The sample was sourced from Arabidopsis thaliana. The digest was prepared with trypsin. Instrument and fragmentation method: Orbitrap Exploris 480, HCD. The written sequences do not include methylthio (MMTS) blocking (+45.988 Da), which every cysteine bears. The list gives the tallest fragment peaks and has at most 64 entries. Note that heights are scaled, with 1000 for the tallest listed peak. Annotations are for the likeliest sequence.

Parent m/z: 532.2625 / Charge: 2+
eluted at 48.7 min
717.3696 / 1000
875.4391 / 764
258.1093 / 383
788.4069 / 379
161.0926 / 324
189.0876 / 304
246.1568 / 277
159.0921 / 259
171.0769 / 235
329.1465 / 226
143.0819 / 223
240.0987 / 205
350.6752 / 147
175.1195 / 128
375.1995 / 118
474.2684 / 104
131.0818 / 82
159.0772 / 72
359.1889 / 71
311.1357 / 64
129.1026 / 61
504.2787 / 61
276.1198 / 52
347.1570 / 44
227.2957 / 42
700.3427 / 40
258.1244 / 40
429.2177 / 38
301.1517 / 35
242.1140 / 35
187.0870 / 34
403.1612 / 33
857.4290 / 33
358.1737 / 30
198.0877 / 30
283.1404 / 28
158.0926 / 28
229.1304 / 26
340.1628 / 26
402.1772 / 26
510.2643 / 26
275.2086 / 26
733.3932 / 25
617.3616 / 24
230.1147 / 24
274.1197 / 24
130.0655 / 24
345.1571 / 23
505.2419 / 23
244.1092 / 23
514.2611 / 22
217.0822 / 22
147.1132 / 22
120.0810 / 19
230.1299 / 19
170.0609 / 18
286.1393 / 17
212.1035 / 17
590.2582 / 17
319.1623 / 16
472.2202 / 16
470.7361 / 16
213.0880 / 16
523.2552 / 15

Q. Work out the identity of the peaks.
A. {"175.1195": "y1 +R", "246.1568": "y2 +A", "375.1995": "y3 +E", "474.2684": "y4 +V", "717.3696": "y6 +WG", "359.1889": "y6++", "788.4069": "y7 +A", "875.4391": "y8 +S", "189.0876": "b2 +ST", "276.1198": "b3 +S", "347.1570": "b4 +A", "590.2582": "b6 +WG", "158.0926": "y1-NH3", "229.1304": "y2-NH3", "358.1737": "y3-NH3", "514.2611": "y5-NH3", "700.3427": "y6-NH3", "350.6752": "y6-NH3++", "857.4290": "y8-H2O", "429.2177": "y8-H2O++", "171.0769": "b2-H2O", "258.1093": "b3-H2O", "329.1465": "b4-H2O", "161.0926": "a2", "319.1623": "a4", "523.2552": "precursor-H2O++", "131.0818": "internal SA-CO", "159.0772": "internal SA", "230.1299": "internal AW-CO", "244.1092": "internal WG", "258.1244": "internal AW", "286.1393": "internal GVE", "345.1571": "internal SAW", "402.1772": "internal SAWG", "472.2202": "internal WGVE", "159.0921": "imm W"}

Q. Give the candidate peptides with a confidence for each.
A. STSAWGVEAR (prob. 0.99)

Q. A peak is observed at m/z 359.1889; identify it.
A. m/z 359.1889 represents y6++, namely the last 6 residues (WGVEAR), charge 2+.

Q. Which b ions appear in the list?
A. b2, b3, b4 and b6.

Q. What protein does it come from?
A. Asparagine synthetase [glutamine-hydrolyzing] 2 (ASN2, Q9LV77), residues 386 to 395; number of other genes with the same peptide: 4.

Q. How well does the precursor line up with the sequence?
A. Theory gives m/z 532.2620; the error is then +1.0 ppm.